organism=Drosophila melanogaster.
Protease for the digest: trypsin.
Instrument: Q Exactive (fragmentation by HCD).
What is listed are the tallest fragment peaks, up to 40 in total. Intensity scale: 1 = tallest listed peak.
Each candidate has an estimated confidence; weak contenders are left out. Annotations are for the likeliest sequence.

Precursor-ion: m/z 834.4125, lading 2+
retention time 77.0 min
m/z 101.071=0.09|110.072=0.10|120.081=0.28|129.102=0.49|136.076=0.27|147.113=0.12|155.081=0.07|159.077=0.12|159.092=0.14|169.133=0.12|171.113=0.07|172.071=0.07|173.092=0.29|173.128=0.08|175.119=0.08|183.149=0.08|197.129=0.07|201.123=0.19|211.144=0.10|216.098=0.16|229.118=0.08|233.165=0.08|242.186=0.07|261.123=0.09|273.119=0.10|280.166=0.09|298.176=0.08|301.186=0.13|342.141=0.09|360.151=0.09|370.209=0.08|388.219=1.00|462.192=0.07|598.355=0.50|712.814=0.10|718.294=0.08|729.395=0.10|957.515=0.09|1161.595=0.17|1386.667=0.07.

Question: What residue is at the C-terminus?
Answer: K, lysine.

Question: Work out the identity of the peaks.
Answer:
ion	m/z
F immonium	120.081
y1-H2O	129.102
y1	147.113
PG internal	155.081
b2	159.077
GN internal	172.071
PL-CO internal	183.149
DL-CO internal	201.123
PL internal	211.144
DL internal	229.118
b3	273.119
b4-H2O	342.141
b4	360.151
y4-H2O	370.209
y4	388.219
y6	598.355
y7	729.395
y11	1161.595

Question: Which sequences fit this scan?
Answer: TGNSFGFDLMPLPGSK (99%)

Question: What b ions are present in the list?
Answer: b2, b3 and b4.

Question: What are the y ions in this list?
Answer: y1, y4, y6, y7 and y11.

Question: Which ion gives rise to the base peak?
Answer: At m/z 388.219 the ion is y4, which denotes the last 4 residues (PGSK), charge 1+.